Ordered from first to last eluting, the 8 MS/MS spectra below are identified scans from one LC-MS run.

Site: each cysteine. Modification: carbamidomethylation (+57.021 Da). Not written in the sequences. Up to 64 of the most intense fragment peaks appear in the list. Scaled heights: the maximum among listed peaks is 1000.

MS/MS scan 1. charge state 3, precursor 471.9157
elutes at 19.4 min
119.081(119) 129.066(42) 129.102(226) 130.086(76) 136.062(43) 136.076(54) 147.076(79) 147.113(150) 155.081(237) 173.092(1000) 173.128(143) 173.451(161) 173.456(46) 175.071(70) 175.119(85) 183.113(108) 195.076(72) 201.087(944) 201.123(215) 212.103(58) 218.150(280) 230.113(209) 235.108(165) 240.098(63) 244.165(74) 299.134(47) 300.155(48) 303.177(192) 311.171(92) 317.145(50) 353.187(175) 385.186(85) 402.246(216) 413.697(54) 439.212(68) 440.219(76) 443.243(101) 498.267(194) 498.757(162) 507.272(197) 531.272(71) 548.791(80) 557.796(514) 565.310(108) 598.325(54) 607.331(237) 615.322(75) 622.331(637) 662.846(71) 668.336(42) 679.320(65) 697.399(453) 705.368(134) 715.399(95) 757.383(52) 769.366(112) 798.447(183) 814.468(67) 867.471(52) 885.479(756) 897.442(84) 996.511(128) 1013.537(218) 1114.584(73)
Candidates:
#1 AEVTQSTPRPEAK 0.99
Precursor error: -0.5 ppm
Explained intensity: 63%
Peak labels: 173.092 a(2) | 201.087 b(2) | 885.479 y(8) | 557.796 y(10)^2 | 697.399 y(6) | 218.150 y(2) | 607.331 y(11)^2 | 129.102 y(1)-18 | 1013.537 y(9) | 201.123 y(2)-17 | 230.113 int. TQ | 507.272 y(9)^2 | 498.267 y(9)-18^2 | 798.447 y(7) | 498.757 y(9)-17^2 | 147.113 y(1) | 996.511 y(9)-17 | 443.243 y(8)^2 | 548.791 y(10)-18^2 | 130.086 y(1)-17 | 1114.584 y(10) | 662.846 y(12)-18^2 | 212.103 int. TQ-18 | 598.325 y(11)-18^2 | 867.471 y(8)-18 | 317.145 int. TQS | 300.155 b(3) | 299.134 int. TQS-18
Probable co-eluting peptide: SSM[Oxidation]GYVGAR, 2+, precursor 472.22. Ions: 175.071 b(2) | 175.119 y(1) | 303.177 y(3) | 402.246 y(4) | 565.310 y(5) | 622.331 y(6) | 769.366 y(7)

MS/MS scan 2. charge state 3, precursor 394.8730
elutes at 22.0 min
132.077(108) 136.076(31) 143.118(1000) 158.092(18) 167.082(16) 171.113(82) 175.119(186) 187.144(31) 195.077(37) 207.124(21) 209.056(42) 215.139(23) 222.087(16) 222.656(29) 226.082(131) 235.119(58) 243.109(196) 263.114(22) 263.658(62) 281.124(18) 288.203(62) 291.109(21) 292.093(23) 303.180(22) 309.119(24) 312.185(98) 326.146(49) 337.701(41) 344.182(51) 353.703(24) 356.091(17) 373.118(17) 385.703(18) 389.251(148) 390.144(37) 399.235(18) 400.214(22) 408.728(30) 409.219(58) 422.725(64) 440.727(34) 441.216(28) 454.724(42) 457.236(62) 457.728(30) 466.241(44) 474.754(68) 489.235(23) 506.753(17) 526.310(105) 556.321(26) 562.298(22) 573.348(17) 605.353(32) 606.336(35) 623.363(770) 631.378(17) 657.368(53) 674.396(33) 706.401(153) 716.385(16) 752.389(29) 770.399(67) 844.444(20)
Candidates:
#1 GINQM[Oxidation]PHTLR 0.99
Precursor error: -0.3 ppm
Explained intensity: 73%
Peak labels: 143.118 a(2) | 623.363 y(5) | 243.109 int. NQ | 175.119 y(1) | 706.401 y(6)-64 | 389.251 y(3) | 526.310 y(4) | 312.185 y(5)^2 | 171.113 b(2) | 474.754 y(8)-64^2 | 770.399 y(6) | 263.658 y(4)^2 | 288.203 y(2) | 235.119 int. PH | 390.144 int. NQM[Oxidation] | 606.336 y(5)-17 | 440.727 y(7)-18^2 | 605.353 y(5)-18 | 187.144 int. TL-28 | 752.389 y(6)-18 | 441.216 y(7)-17^2 | 353.703 y(6)-64^2 | 215.139 int. TL | 303.180 y(5)-18^2 | 207.124 int. PH-28 | 158.092 y(1)-17 | 385.703 y(6)^2 | 506.753 y(8)^2

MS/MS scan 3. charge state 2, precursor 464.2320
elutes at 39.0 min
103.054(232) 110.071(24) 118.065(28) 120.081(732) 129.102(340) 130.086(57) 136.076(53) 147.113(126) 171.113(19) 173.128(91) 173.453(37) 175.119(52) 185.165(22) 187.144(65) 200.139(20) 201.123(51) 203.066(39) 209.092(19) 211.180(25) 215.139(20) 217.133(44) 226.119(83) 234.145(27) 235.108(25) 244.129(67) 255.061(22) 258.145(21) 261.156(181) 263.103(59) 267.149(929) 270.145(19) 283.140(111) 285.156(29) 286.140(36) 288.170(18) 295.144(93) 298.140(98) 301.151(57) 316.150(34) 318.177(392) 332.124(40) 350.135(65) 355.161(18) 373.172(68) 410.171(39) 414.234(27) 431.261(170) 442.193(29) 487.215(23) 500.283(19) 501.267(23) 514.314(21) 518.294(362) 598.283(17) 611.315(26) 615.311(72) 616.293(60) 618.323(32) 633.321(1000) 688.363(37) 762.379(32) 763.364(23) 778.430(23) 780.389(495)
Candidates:
#1 FFDSLGNK 0.99
Precursor error: -0.4 ppm
Explained intensity: 83%
Peak labels: 633.321 y(6) | 267.149 a(2) | 120.081 F immonium | 780.389 y(7) | 318.177 y(3) | 518.294 y(5) | 129.102 y(1)-18 | 261.156 y(2) | 431.261 y(4) | 147.113 y(1) | 298.140 int. DSL-18 | 295.144 b(2) | 173.128 int. SL-28 | 615.311 y(6)-18 | 373.172 int. DSLG | 244.129 y(2)-17 | 350.135 int. FDS | 616.293 y(6)-17 | 263.103 int. FD | 130.086 y(1)-17 | 301.151 y(3)-17 | 201.123 int. SL | 332.124 int. FDS-18 | 410.171 b(3) | 203.066 int. DS | 316.150 int. DSL | 762.379 y(7)-18 | 285.156 int. LGN | 414.234 y(4)-17 | 235.108 int. FD-28 | 501.267 y(5)-17 | 763.364 y(7)-17 | 258.145 int. SLG | 500.283 y(5)-18 | 171.113 int. LG

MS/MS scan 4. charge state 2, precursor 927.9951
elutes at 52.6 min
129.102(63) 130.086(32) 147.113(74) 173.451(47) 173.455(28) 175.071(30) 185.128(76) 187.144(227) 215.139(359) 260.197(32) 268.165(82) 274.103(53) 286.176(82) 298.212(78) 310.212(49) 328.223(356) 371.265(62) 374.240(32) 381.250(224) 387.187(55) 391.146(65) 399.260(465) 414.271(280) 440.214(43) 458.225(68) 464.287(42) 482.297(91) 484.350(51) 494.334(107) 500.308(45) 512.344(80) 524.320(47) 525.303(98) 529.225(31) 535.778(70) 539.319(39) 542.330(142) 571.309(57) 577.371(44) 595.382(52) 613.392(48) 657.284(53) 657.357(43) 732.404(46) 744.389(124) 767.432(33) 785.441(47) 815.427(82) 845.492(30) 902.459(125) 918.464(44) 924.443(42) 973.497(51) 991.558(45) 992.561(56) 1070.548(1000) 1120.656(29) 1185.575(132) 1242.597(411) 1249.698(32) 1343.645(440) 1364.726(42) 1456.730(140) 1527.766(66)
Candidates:
#1 TILALTGDPASASDQPAVK 0.99
Precursor error: +1.2 ppm
Explained intensity: 84%
Peak labels: 1070.548 y(11) | 399.260 b(4) | 1343.645 y(14) | 1242.597 y(13) | 215.139 b(2) | 328.223 b(3) | 414.271 y(4) | 187.144 a(2) | 381.250 b(4)-18 | 542.330 y(5) | 1456.730 y(15) | 1185.575 y(12) | 902.459 y(9) | 744.389 y(7) | 494.334 b(5)-18 | 525.303 y(5)-17 | 815.427 y(8) | 268.165 int. PAV | 286.176 int. ALT | 512.344 b(5) | 298.212 int. ILA | 185.128 int. LA | 147.113 y(1) | 535.778 y(11)^2 | 1527.766 y(16) | 129.102 y(1)-18 | 371.265 a(4) | 387.187 int. LTGD | 274.103 int. TGD | 595.382 b(6)-18 | 973.497 y(10) | 484.350 a(5) | 310.212 b(3)-18 | 613.392 b(6) | 785.441 b(8) | 657.357 y(6) | 767.432 b(8)-18 | 130.086 y(1)-17 | 529.225 int. PASASD

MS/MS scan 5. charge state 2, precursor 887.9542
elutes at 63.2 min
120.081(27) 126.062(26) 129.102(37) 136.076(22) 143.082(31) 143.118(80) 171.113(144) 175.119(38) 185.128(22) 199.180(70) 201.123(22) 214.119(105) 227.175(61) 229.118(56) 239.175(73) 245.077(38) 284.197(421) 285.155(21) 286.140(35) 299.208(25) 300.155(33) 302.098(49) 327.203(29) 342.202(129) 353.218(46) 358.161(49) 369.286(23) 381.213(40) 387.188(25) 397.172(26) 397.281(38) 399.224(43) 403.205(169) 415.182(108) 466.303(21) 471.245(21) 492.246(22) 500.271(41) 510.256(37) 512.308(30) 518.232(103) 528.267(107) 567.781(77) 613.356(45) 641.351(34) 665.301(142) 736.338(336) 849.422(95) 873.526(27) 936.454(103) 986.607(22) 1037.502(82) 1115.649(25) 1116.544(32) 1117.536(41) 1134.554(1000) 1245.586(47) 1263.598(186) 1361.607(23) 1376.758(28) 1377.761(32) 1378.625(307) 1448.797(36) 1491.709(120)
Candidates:
#1 GIILDEPTSIAFDNNR 0.99
Precursor error: +2.3 ppm
Explained intensity: 82%
Peak labels: 1134.554 y(10) | 284.197 b(3) | 736.338 y(6) | 1378.625 y(12) | 1263.598 y(11) | 403.205 y(3) | 171.113 b(2) | 665.301 y(5) | 342.202 int. ILD | 1491.709 y(13) | 415.182 int. EPTS | 518.232 y(4) | 936.454 y(8) | 849.422 y(7) | 1037.502 y(9) | 143.118 a(2) | 567.781 y(10)^2 | 199.180 int. II-28 | 227.175 int. II | 229.118 int. LD | 358.161 int. LDE | 1245.586 y(11)-18 | 613.356 a(6) | 399.224 int. PTSI | 1117.536 y(10)-17 | 397.281 b(4) | 245.077 int. DE | 175.119 y(1) | 286.140 int. PTS | 641.351 b(6) | 1116.544 y(10)-18 | 512.308 b(5) | 120.081 F immonium | 1361.607 y(12)-17 | 369.286 a(4) | 201.123 int. SI | 185.128 int. IA | 471.245 int. ILDE

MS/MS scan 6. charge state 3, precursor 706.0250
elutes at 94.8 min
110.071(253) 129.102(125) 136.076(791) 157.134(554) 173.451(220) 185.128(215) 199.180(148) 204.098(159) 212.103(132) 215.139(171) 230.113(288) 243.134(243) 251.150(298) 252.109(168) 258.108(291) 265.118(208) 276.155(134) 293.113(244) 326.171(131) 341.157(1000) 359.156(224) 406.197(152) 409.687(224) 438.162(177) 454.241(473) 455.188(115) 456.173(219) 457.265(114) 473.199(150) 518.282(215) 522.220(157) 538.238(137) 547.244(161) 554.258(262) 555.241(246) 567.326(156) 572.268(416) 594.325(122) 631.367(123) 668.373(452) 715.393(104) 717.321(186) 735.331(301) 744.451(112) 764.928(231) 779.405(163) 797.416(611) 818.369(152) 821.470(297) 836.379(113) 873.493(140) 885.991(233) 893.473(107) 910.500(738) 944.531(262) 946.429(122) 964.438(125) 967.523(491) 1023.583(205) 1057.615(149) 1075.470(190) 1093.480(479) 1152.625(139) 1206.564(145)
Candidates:
#1 QGASEVYTQEIIETILHNA 0.99
Precursor error: +2.2 ppm
Explained intensity: 68%
Peak labels: 341.157 y(3) | 136.076 Y immonium | 910.500 y(8) | 797.416 y(7) | 1093.480 b(10) | 454.241 y(4) | 668.373 y(6) | 572.268 b(6) | 735.331 b(7) | 251.150 int. LH | 258.108 int. QE | 230.113 int. TQ | 554.258 b(6)-18 | 110.071 H immonium | 555.241 b(6)-17 | 243.134 int. EI | 359.156 int. TQE | 456.173 b(5)-17 | 265.118 int. YT | 1023.583 y(9) | 1075.470 b(10)-18 | 717.321 b(7)-18 | 215.139 int. TI | 252.109 int. HN | 779.405 y(7)-18 | 204.098 y(2) | 522.220 int. YTQE | 567.326 y(5) | 818.369 b(8)-18 | 473.199 b(5) | 1206.564 b(11) | 1152.625 y(10) | 212.103 int. TQ-18 | 964.438 b(9) | 946.429 b(9)-18 | 455.188 b(5)-18 | 457.265 int. IIET | 836.379 b(8) | 893.473 y(8)-17
Probable co-eluting peptide: ALYELVEDKLAELILEEK, 3+, precursor 706.73. Ions: 185.128 b(2) | 276.155 y(2) | 518.282 y(4) | 631.367 y(5) | 744.451 y(6) | 873.493 y(7) | 944.531 y(8) | 1057.615 y(9)

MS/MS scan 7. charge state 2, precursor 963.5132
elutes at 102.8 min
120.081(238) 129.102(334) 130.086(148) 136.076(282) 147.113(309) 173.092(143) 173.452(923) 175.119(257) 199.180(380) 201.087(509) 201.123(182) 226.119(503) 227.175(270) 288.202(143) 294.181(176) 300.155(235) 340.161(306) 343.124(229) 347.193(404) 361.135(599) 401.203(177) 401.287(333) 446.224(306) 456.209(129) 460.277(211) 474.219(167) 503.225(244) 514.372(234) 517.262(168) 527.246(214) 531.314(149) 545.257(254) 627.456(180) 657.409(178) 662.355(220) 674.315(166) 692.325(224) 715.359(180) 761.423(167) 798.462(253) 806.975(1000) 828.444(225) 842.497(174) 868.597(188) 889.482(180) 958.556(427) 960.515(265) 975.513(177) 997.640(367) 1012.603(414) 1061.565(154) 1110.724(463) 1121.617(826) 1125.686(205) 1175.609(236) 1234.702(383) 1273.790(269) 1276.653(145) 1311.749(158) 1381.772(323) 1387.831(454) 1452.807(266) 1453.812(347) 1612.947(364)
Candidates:
#1 SGTDIAFIYGMLHIIFK 0.99
Precursor error: -0.1 ppm
Explained intensity: 38%
Peak labels: 1121.617 y(9) | 361.135 b(4) | 958.556 y(8) | 1234.702 y(10) | 1453.812 y(12) 13C | 129.102 y(1)-18 | 1381.772 y(11) | 147.113 y(1) | 446.224 a(5) | 136.076 Y immonium | 1452.807 y(12) | 545.257 b(6) | 120.081 F immonium | 300.155 int. DIA | 343.124 b(4)-18 | 692.325 b(7) | 527.246 b(6)-18 | 657.409 y(5) | 401.203 int. TDIA | 294.181 y(2) | 517.262 a(6) | 474.219 b(5) | 674.315 b(7)-18 | 130.086 y(1)-17 | 456.209 b(5)-18
Probable co-eluting peptide: LISSDKVVGIIGELTSTNTAQVMAIAEK, 3+, precursor 963.53. Ions: 227.175 b(2) | 347.193 y(3) | 460.277 y(4) | 531.314 y(5) | 662.355 y(6) | 761.423 y(7) | 842.497 b(8) | 889.482 y(8) | 960.515 y(9) | 1012.603 b(10) | 1061.565 y(10) | 1125.686 b(11) | 1175.609 y(11) | 1276.653 y(12) | 1311.749 b(13)

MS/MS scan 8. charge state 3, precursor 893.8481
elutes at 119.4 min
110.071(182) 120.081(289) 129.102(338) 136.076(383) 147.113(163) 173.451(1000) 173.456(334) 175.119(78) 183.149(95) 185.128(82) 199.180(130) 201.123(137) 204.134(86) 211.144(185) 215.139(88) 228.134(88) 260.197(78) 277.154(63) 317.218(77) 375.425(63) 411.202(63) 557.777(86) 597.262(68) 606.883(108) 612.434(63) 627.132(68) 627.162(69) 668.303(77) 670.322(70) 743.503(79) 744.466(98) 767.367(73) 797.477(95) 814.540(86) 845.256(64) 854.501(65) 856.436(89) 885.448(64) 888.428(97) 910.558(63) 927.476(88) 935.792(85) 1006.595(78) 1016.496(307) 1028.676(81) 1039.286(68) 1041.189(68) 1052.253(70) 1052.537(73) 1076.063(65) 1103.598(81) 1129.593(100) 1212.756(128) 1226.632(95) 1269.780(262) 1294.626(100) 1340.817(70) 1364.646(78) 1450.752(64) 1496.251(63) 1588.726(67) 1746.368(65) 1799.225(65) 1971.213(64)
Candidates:
#1 EPFMVPIAMPLIAGPSTLATLLVLGK 0.90
Precursor error: +2.6 ppm
Explained intensity: 29%
Peak labels: 129.102 y(1)-18 | 1016.496 b(9) | 120.081 F immonium | 1269.780 y(13) | 147.113 y(1) | 1212.756 y(12) | 606.883 y(12)^2 | 1226.632 b(11) | 814.540 y(8) | 204.134 y(2) | 1028.676 y(10) | 743.503 y(7) | 317.218 y(3) | 1340.817 y(14) | 885.448 b(8)

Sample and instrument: The study covers Sulfurospirillum multivorans and Sulfurospirillum cavolei NBRC 109482. Cells lysed by bead mill; crude extract run briefly into SDS gel, band excised, reduced, alkylated, trypsin digested, ZipTip desalted; nano-LC C18 90 min gradient, Orbitrap Fusion DDA with HCD. Sample details: material: cells; extract: crude extract, short SDS gel cleanup. The peptides come from proteins digested with trypsin. Fragmentation: HCD; instrument: Orbitrap Fusion.